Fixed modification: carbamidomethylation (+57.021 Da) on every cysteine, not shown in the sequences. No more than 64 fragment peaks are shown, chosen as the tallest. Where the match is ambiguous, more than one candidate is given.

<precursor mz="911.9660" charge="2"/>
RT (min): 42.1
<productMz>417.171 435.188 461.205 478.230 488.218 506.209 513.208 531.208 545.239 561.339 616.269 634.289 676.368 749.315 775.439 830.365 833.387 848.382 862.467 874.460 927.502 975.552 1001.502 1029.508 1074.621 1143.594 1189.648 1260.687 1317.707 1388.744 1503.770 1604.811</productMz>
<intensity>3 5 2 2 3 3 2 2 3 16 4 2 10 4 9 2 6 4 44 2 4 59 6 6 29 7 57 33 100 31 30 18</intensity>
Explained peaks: [(561.339, "y5"), (676.368, "y6"), (775.439, "y7"), (862.467, "y8"), (975.552, "y9"), (1074.621, "y10"), (1189.648, "y11"), (1260.687, "y12"), (1317.707, "y13"), (1388.744, "y14"), (1503.770, "y15"), (1604.811, "y16"), (435.188, "b4"), (634.289, "b7"), (749.315, "b8"), (848.382, "b9"), (488.218, "b5-18"), (545.239, "b6-18"), (616.269, "b7-18"), (830.365, "b9-18")]
Suggested sequence: AFTDAGADVLSVDSLVSR (confidence 0.99)
Molecular formula: C78H127N21O29 | Calculated monoisotopic mass: 1821.9109 Da | Error: +3.6 ppm | Cleavages seen: 12 of 17 | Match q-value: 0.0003 | Order not fixed by the main ion series: A1-F2, S14-R18

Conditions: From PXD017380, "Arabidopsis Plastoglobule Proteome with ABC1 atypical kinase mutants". The origin of the sample is Arabidopsis thaliana. The protease used was trypsin. Instrument of acquisition: Q Exactive.